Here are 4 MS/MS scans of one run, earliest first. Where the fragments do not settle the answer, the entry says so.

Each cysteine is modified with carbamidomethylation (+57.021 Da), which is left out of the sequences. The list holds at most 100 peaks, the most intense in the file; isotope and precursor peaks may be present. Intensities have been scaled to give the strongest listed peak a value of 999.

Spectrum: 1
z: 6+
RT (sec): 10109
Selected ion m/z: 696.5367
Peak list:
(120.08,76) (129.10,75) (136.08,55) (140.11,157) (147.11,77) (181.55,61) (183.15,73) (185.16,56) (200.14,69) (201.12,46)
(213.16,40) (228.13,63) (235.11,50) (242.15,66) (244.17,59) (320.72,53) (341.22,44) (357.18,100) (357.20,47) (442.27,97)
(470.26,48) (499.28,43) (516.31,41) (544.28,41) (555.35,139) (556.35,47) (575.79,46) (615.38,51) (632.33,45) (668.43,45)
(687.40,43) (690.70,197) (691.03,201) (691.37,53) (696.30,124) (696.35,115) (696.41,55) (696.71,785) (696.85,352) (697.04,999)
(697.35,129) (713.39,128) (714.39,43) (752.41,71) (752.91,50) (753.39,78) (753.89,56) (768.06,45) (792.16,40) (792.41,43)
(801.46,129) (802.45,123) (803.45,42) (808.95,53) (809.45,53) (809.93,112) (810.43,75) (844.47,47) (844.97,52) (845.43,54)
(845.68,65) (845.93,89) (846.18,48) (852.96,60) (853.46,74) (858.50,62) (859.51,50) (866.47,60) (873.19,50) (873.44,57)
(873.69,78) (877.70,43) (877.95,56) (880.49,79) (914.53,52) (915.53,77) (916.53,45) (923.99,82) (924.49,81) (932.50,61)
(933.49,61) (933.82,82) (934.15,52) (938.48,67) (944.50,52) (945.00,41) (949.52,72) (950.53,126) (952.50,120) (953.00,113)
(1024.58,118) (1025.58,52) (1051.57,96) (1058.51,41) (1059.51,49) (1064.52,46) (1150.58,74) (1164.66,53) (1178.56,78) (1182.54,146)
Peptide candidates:
* K[Propionyl]KEIIQDVTLHDLDVANARPQGGQDILSMMGQLMKPK - 30%
* KK[Propionyl]EIIQDVTLHDLDVANARPQGGQDILSMMGQLMKPK - 5%
The peaks do not settle the modification site.
Interpreted peaks (first sequence):
y1: 147.11
y2: 244.17
y7: 801.46
y8: 932.50
y10: 1150.58
y10(2+): 575.79
y11(2+): 632.33
y26(3+): 938.48
b3: 442.27
b4: 555.35
b5: 668.43
b14(2+): 852.96
b25(3+): 933.49
y1-H2O: 129.10
b4 isotope: 556.35
y7 isotope: 802.45
y7 2nd isotope: 803.45
b14(2+) isotope: 853.46
b25(3+) isotope: 933.82
b25(3+) 2nd isotope: 934.15

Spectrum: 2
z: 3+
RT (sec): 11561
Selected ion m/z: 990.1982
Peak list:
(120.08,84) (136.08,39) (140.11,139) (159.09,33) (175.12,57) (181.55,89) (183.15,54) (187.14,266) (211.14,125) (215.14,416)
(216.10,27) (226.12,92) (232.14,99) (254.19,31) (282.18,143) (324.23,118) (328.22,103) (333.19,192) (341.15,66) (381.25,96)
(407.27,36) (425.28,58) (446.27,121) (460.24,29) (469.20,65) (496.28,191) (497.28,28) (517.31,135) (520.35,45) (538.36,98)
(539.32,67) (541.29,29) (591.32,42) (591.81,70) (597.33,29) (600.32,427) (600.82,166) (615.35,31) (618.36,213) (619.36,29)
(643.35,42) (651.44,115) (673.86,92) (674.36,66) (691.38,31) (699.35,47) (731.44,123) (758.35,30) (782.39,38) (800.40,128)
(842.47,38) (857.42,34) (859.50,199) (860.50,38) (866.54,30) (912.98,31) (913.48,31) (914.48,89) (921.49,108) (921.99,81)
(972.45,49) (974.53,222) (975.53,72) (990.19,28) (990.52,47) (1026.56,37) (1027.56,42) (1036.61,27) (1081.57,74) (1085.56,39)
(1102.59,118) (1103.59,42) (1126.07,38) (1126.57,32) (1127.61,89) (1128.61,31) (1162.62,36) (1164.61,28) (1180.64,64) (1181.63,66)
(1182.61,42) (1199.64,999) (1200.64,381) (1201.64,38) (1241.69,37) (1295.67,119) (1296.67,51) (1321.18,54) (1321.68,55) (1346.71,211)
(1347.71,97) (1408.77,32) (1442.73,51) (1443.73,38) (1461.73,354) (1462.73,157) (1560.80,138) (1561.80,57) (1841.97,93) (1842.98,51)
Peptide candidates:
* TIIPLISQCTPK[Propionyl]VDFPQDQLTALTGR - 90%
Calculated mass: 2967.5739 Da
Interpreted peaks:
y1: 175.12
y2: 232.14
y3: 333.19
y4: 446.27
y5: 517.31
y6: 618.36
y7: 731.44
y8: 859.50
y9: 974.53
y10: 1102.59
y11: 1199.64
y11(2+): 600.32
y12: 1346.71
y12(2+): 673.86
y13: 1461.73
y14: 1560.80
y16: 1841.97
y16(2+): 921.49
y23(2+): 1321.18
b2: 215.14
b3: 328.22
b4: 425.28
b5: 538.36
b6: 651.44
b8: 866.54
b9: 1026.56
b10: 1127.61
y8-NH3: 842.47
y10-NH3: 1085.56
y11-H2O: 1181.63
y11-NH3: 1182.61
y11-H2O(2+): 591.32
y11-NH3(2+): 591.81
y16-NH3(2+): 912.98
b4-H2O: 407.27
b5-H2O: 520.35
a2: 187.14
internal IP-CO: 183.15
internal IP: 211.14
internal SQ: 216.10
internal PQ: 226.12
internal PK[Propionyl]-CO: 254.19
internal PK[Propionyl]: 282.18
internal IIP: 324.23
internal PQD: 341.15
internal PK[Propionyl]V: 381.25
internal PQDQ: 469.20
internal PK[Propionyl]VD: 496.28
internal PLISQ: 539.32
internal PK[Propionyl]VDF: 643.35
internal PLISQC: 699.35
F immonium: 120.08
internal PK[Propionyl]VD isotope: 497.28
y11(2+) isotope: 600.82
y6 isotope: 619.36
y12(2+) isotope: 674.36
y8 isotope: 860.50
y16-NH3(2+) isotope: 913.48
y16(2+) isotope: 921.99
y9 isotope: 975.53
b9 isotope: 1027.56
y10 isotope: 1103.59
b10 isotope: 1128.61
y11 isotope: 1200.64
y11 2nd isotope: 1201.64
y23(2+) isotope: 1321.68
y12 isotope: 1347.71
y13 isotope: 1462.73
y14 isotope: 1561.80
y16 isotope: 1842.98

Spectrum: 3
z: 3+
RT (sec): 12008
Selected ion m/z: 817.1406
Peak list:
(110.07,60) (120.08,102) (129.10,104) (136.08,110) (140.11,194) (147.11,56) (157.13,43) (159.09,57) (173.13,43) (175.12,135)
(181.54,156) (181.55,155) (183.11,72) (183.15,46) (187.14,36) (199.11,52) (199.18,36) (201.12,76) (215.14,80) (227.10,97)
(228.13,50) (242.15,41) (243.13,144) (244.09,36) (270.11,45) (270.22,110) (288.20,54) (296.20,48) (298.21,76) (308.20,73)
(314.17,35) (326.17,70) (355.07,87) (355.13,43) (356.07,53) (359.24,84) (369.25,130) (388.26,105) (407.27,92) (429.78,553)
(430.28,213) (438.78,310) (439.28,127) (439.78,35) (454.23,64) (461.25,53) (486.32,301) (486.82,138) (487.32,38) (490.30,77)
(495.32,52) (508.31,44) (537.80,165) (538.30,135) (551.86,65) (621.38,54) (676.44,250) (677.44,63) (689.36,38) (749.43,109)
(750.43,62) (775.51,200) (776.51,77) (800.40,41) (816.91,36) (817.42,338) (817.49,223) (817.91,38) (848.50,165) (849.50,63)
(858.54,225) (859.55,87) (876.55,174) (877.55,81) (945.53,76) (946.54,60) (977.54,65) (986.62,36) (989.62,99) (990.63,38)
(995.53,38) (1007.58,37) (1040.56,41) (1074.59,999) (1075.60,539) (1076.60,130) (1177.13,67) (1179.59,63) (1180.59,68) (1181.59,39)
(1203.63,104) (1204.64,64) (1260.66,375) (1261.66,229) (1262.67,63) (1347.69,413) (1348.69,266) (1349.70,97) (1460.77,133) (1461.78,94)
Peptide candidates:
* K[Propionyl]LAPPLVTLLSGEPEVQYVALR - 75%
* [Propionyl]-KLAPPLVTLLSGEPEVQYVALR - 10%
The peaks do not settle the modification site.
Interpreted peaks (first sequence):
y1: 175.12
y2: 288.20
y3: 359.24
y6: 749.43
y7: 848.50
y8: 977.54
y9: 1074.59
y9(2+): 537.80
y10: 1203.63
y11: 1260.66
y12: 1347.69
y13: 1460.77
b2: 298.21
b3: 369.25
b6: 676.44
b7: 775.51
b7(2+): 388.26
b8: 876.55
b8(2+): 438.78
b9(2+): 495.32
b10(2+): 551.86
b8-H2O: 858.54
b8-H2O(2+): 429.78
b9-H2O(2+): 486.32
a1: 157.13
a2: 270.22
internal VT-CO: 173.13
internal VT-H2O: 183.11
internal TL-CO: 187.14
internal EP-CO: 199.11
internal VT: 201.12
internal TL: 215.14
internal EP: 227.10
internal VQ: 228.13
internal PPL: 308.20
internal PEV: 326.17
internal PPLV: 407.27
internal PEVQ: 454.23
internal PPLVT: 508.31
Y immonium: 136.08
b8-H2O(2+) isotope: 430.28
b8(2+) isotope: 439.28
b8(2+) 2nd isotope: 439.78
b9-H2O(2+) isotope: 486.82
b9-H2O(2+) 2nd isotope: 487.32
y9(2+) isotope: 538.30
b6 isotope: 677.44
y6 isotope: 750.43
b7 isotope: 776.51
y7 isotope: 849.50
b8-H2O isotope: 859.55
b8 isotope: 877.55
y9 isotope: 1075.60
y9 2nd isotope: 1076.60
y10 isotope: 1204.64
y11 isotope: 1261.66
y11 2nd isotope: 1262.67
y12 isotope: 1348.69
y12 2nd isotope: 1349.70
y13 isotope: 1461.78

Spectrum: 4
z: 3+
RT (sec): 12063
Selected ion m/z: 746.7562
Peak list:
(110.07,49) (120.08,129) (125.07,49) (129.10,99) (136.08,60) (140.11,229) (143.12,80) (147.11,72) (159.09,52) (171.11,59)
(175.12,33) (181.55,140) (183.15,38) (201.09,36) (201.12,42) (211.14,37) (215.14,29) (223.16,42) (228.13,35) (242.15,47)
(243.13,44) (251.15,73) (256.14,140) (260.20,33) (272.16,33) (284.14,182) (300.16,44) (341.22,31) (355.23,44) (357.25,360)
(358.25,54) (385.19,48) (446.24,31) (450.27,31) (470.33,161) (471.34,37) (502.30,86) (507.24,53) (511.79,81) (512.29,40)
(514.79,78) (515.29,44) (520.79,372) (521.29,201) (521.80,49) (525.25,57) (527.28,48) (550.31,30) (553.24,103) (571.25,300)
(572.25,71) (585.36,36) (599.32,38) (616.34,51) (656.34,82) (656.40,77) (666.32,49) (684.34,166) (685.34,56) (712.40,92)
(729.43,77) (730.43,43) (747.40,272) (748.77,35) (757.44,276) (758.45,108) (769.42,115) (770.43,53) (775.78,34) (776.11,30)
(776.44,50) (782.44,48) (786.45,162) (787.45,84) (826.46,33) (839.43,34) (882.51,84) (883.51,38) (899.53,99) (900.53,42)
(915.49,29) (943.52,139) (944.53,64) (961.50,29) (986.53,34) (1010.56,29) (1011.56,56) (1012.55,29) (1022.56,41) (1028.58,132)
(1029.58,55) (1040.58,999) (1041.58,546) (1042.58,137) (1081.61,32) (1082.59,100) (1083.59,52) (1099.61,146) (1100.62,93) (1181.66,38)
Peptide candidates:
* GLFK[Propionyl]NLGIEAVPWTADIPLK - 40%
Interpreted peaks:
y1: 147.11
y2: 260.20
y3: 357.25
y4: 470.33
y5: 585.36
y6: 656.40
y7: 757.44
y8: 943.52
y9: 1040.58
y9(2+): 520.79
b2: 171.11
b4: 502.30
b5: 616.34
b6: 729.43
b7: 786.45
b8: 899.53
b8(2+): 450.27
b9: 1028.58
b9(2+): 514.79
b10: 1099.61
b10(2+): 550.31
y1-H2O: 129.10
y9-H2O: 1022.56
y9-H2O(2+): 511.79
b5-NH3: 599.32
b6-NH3: 712.40
b7-NH3: 769.42
b8-NH3: 882.51
b9-H2O: 1010.56
b9-NH3: 1011.56
b10-H2O: 1081.61
b10-NH3: 1082.59
b11-NH3: 1181.66
a2: 143.12
internal IP-CO: 183.15
internal EA: 201.09
internal IP: 211.14
internal IE-CO: 215.14
internal NL: 228.13
internal IE: 243.13
internal PW-CO: 256.14
internal PW: 284.14
internal GIE: 300.16
internal PWT: 385.19
internal FK[Propionyl]N: 446.24
internal PWTAD: 571.25
internal PWTADI: 684.34
F immonium: 120.08
W immonium: 159.09
y3 isotope: 358.25
y4 isotope: 471.34
y9-H2O(2+) isotope: 512.29
b9(2+) isotope: 515.29
y9(2+) isotope: 521.29
y9(2+) 2nd isotope: 521.80
internal PWTAD isotope: 572.25
internal PWTADI isotope: 685.34
b6 isotope: 730.43
y7 isotope: 758.45
b7-NH3 isotope: 770.43
b7 isotope: 787.45
b8-NH3 isotope: 883.51
b8 isotope: 900.53
y8 isotope: 944.53
b9-NH3 isotope: 1012.55
b9 isotope: 1029.58
y9 isotope: 1041.58
y9 2nd isotope: 1042.58
b10-NH3 isotope: 1083.59
b10 isotope: 1100.62

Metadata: Organisms in this study: Escherichia coli and Homo sapiens. Recorded for this sample: strain: A549; material: cells; treatment: no fixation; dose: 1 mM labeling reagent; time: 30 min labeling; medium: Ham's F-12K with 10% FBS. Digestion: trypsin. Instrument: Orbitrap Eclipse, HCD.